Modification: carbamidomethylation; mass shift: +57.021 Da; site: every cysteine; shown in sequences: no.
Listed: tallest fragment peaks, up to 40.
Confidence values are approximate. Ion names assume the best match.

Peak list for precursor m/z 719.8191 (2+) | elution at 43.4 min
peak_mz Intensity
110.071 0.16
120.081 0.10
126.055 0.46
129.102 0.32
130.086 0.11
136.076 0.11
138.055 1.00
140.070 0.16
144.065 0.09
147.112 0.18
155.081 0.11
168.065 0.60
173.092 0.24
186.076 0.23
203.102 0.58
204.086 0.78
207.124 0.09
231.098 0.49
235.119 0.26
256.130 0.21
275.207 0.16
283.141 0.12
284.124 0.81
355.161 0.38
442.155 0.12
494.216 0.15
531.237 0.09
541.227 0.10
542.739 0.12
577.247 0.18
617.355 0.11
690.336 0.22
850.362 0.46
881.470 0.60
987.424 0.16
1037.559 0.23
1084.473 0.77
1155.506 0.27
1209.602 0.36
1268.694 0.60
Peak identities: 577.247 is y5 | 690.336 is y6 | 850.362 is y7 | 987.424 is y8 | 494.216 is y8^2+ | 1084.473 is y9 | 542.739 is y9^2+ | 1155.506 is y10 | 284.124 is b2 | 355.161 is b3 | 256.130 is a2 | 110.071 is Imm-H
Peptide: (+26.02)-EQAPHCICANGR [85%]
Modifications: an acetaldehyde adduct on the N-terminus; Precursor error: -0.4 ppm; Observed mass: 1437.624 Da

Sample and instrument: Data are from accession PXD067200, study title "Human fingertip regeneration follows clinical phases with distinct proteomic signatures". The sample under study is from Homo sapiens. Conditions of this sample: material: wound fluid; clinical group: fingertip amputation wound; treatment: silicone finger cap. Protein cleavage by trypsin. The measurements were made on Q Exactive HF.